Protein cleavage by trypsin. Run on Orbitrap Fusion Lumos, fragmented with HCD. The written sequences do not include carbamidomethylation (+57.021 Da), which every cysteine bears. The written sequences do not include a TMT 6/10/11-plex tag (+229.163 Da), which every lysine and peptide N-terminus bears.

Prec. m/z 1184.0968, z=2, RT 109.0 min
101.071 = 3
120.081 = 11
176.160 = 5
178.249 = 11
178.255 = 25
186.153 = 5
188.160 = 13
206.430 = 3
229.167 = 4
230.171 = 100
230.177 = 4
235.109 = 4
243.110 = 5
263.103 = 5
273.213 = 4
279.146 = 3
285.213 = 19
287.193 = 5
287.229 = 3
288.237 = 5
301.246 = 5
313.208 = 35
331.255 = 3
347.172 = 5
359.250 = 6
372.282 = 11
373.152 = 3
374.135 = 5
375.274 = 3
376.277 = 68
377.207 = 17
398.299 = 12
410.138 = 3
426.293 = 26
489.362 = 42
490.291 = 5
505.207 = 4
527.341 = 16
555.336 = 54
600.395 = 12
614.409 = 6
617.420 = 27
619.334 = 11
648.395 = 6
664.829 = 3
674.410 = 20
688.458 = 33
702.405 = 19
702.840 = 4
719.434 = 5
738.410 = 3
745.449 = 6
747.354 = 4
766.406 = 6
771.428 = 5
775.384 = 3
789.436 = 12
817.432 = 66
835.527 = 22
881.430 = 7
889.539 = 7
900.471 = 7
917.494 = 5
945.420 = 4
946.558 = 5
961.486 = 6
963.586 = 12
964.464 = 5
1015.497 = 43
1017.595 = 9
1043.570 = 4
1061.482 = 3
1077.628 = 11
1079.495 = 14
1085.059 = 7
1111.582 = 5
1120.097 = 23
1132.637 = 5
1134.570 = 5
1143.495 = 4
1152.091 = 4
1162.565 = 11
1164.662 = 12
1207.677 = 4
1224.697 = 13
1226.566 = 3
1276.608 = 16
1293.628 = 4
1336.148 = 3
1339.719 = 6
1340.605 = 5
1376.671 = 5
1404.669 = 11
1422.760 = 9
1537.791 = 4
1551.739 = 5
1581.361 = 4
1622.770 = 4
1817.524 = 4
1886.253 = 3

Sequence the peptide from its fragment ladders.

Neutral precursor mass: 2366.179 Da, from m/z 1184.0968 at charge 2+.

We read the y series from the C-terminus, starting from water plus a proton (19.018):
y1 376.277: +357.259 = K(+229.16)
y2 489.362: +113.085 = L/I
y3 617.420: +128.058 = Q
y4 688.458: +71.038 = A
y5 835.527: +147.069 = F
y6 963.586: +128.059 = Q
y7 1077.628: +114.042 = N
y8 1224.697: +147.069 = F
y9 1339.719: +115.022 = D
Delta (MH+ - last y): 1027.47 = a gap that this step does not resolve

b series, read from the N-terminus, beginning at a proton (1.007):
b1 377.207: +376.200 = M(+15.99) with the terminal +229.16
b2 490.291: +113.084 = L/I
b3 619.334: +129.043 = E
b4 766.406: +147.072 = F
b5 881.430: +115.024 = D
b7 1143.495: +262.065 = a gap that could be D + M(+15.99), or M + M

Between the cleavages of b 881.430 and y 1339.719, by the precursor mass: 147.04 = M(+15.99)

The assignment is M[Oxidation]LEFDM[Oxidation]DFNQFAQIK, and calculation gives its mass as 2366.169 Da. The ladders do not distinguish L from I.

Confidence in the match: 0.99
Fragment ions: 101.071 is Imm-Q, 120.081 is Imm-F, 230.171 is cleaved tag, 347.172 is int. QFA, 359.250 is y1-NH3, 376.277 is y1, 377.207 is b1, 410.138 is int. FDM[Oxidation], 426.293 is b2-CH4SO, 489.362 is y2, 490.291 is b2, 505.207 is int. DFNQ, 555.336 is b3-CH4SO, 600.395 is y3-NH3, 617.420 is y3, 619.334 is b3, 688.458 is y4, 702.405 is b4-CH4SO, 738.410 is a4, 766.406 is b4, 817.432 is b5-CH4SO, 835.527 is y5, 881.430 is b5, 946.558 is y6-NH3, 963.586 is y6, 964.464 is b6-CH4SO, 1077.628 is y7, 1079.495 is b7-CH4SO, 1143.495 is b7, 1152.091 is prec-CH4SO^2+, 1207.677 is y8-NH3, 1224.697 is y8, 1226.566 is b8-CH4SO, 1339.719 is y9, 1340.605 is b9-CH4SO, 1422.760 is y10-CH4SO, 1537.791 is y11-CH4SO